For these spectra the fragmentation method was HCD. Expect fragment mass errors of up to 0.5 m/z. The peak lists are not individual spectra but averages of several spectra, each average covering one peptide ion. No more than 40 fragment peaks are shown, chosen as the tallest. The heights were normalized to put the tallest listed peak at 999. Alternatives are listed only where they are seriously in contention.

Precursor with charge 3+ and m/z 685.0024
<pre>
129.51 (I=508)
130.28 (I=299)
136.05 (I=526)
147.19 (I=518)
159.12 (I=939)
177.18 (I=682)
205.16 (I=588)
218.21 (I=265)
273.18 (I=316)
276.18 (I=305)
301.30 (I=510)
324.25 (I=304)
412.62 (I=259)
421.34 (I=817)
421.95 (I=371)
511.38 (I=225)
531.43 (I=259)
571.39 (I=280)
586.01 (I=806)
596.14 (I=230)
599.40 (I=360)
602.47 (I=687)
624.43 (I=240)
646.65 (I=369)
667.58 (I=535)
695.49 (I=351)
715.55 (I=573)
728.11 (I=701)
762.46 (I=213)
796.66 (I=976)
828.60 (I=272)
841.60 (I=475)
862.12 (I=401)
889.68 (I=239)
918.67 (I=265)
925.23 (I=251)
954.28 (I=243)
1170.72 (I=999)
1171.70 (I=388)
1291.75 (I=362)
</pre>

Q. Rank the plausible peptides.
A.
#1 GFAWHYTAYDQRPELAK [very high]

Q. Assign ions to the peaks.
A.
136.05 imm. Y
147.19 y1
159.12 imm. W
177.18 a2
205.16 b2
218.21 y2
276.18 b3
421.34 y7++
531.43 y13+++
571.39 a5
596.14 y10++
599.40 b5
646.65 y11++
728.11 y12++
762.46 b6
796.66 y13++
841.60 y7
862.12 b14++
889.68 y14++
918.67 b15++
925.23 y15++
954.28 b16++
1291.75 y11

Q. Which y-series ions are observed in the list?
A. y1, y2, y7, y10, y11, y12, y13, y14 and y15.